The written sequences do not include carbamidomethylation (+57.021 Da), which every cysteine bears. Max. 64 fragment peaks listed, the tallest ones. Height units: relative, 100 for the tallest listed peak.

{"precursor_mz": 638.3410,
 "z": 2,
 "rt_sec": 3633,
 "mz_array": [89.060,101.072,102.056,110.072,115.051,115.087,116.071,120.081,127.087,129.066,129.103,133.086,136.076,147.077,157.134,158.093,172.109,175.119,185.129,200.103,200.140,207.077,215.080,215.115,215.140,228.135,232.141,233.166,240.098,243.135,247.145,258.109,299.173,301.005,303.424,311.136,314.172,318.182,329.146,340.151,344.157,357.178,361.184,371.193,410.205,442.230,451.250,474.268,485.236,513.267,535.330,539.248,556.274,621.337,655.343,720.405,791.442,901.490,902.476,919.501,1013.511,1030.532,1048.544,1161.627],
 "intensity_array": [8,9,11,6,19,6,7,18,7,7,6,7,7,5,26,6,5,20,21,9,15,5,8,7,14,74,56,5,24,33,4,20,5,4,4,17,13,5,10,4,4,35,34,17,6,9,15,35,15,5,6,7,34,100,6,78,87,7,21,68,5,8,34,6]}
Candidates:
- (+43.01)-ALEQAVFLEGR (prob. 0.90)
Formula: C56H90N16O18
Mass error: +4.3 ppm
Cleavages seen: 10 of 10
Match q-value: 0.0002
Observed mass: 1274.667 Da
Order taken from the database: none
Assigned peaks:
* 175.119 = y1
* 232.141 = y2
* 361.184 = y3
* 474.268 = y4
* 621.337 = y5
* 720.405 = y6
* 791.442 = y7
* 919.501 = y8
* 1048.544 = y9
* 1161.627 = y10
* 115.051 = b1
* 228.135 = b2
* 357.178 = b3
* 485.236 = b4
* 556.274 = b5
* 655.343 = b6
* 158.093 = y1-17
* 215.115 = y2-17
* 344.157 = y3-17
* 901.490 = y8-18
* 902.476 = y8-17
* 451.250 = y8-18(2+)
* 1030.532 = y9-18
* 539.248 = b5-17
* 200.140 = a2
* 172.109 = int. QA-28
* 200.103 = int. QA
* 215.140 = int. LE-28
* 240.098 = int. EQ-18
* 243.135 = int. LE
* 247.145 = int. VF
* 258.109 = int. EQ
* 299.173 = int. QAV
* 311.136 = int. EQA-18
* 318.182 = int. AVF
* 329.146 = int. EQA
* 371.193 = int. LEQ
* 442.230 = int. LEQA
* 101.072 = immonium Q
* 102.056 = immonium E
* 120.081 = immonium F

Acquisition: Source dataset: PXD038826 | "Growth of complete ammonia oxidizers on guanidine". Source organism: Candidatus Nitrospira inopinata. Protease for the digest: trypsin. MS instrument: Q Exactive HF | fragmentation: HCD.